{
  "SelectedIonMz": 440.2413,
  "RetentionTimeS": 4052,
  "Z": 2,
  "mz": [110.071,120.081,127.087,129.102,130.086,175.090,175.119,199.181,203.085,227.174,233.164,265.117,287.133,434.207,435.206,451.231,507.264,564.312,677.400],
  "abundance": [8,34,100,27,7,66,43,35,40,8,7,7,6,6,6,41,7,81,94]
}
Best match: AMILFER
Confidence: 0.99
Mods: none
Chemical formula: C40H66N10O10S
Calculated mass: 878.4684 Da
Precursor error: -0.4 ppm
Backbone bonds with an ion: 4 of 6
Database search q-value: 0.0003
Source protein: CAND6/7 N-terminal domain-containing protein (K4D3N9)
Position in protein: 35-41
Protein's organism: Solanum lycopersicum
Neutral mass: 878.468 Da
Residues whose order the peaks leave open: A1-M2, F5-E6
What each peak is: 120.081 = immonium F, 175.090 = a2, 175.119 = y1, 199.181 = int. IL-CO, 203.085 = b2, 227.174 = int. IL, 287.133 = y2-NH3, 434.207 = y3-NH3, 451.231 = y3, 564.312 = y4, 677.400 = y5

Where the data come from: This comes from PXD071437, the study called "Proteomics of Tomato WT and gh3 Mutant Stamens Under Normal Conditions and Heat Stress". The sample is from Solanum lycopersicum. Conditions of this sample: strain: Micro-Tom; material: stamens from 10 mm floral buds. Proteins were digested with trypsin. The experiment used Q Exactive as its mass spectrometer.